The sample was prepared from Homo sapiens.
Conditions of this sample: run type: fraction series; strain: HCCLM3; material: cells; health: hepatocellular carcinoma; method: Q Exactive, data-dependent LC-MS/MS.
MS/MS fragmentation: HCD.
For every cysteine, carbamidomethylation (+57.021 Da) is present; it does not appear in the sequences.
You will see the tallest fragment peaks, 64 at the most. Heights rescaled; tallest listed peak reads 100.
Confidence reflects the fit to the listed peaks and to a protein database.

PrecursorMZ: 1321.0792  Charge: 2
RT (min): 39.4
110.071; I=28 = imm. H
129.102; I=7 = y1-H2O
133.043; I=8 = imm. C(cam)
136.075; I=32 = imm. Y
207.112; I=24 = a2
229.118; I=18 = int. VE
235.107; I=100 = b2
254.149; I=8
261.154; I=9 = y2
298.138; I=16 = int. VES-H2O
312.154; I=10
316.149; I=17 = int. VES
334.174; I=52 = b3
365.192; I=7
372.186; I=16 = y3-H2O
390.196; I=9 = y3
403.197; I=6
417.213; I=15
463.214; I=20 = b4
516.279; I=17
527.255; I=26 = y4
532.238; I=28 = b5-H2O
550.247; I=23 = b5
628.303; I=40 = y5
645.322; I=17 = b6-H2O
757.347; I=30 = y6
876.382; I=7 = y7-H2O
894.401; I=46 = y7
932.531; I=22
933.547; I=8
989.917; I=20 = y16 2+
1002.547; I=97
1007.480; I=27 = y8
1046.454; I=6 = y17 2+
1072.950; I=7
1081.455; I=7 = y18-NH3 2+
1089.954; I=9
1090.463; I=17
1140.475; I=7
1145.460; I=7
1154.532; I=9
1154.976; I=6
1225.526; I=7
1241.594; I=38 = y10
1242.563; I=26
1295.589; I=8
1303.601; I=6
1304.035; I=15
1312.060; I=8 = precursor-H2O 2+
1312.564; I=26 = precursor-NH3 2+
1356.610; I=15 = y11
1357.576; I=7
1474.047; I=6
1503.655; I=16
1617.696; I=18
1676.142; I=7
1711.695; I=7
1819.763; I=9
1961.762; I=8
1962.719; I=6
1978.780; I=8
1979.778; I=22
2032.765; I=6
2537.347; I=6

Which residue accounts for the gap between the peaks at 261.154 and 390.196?
That is a gap of 129.042, so it matches glutamate (E) (residue mass 129.043).

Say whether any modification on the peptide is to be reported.
No, none.

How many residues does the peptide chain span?
Residue count: 22.

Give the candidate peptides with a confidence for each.
AYVESICSNNFDSFLHETHENK (very strong, 99%)

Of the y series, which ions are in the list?
y2, y3, y4, y5, y6, y7, y8, y10, y11, y16 and y17.

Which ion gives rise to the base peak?
At m/z 235.107 the ion is b2, which denotes the first 2 residues (AY), charge 1+.

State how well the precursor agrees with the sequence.
m/z calculated: 1321.0848. Resulting error: -4.3 ppm.

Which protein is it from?
Zinc finger CCCH-type antiviral protein 1 (ZC3HAV1, Q7Z2W4), residues 792 to 813.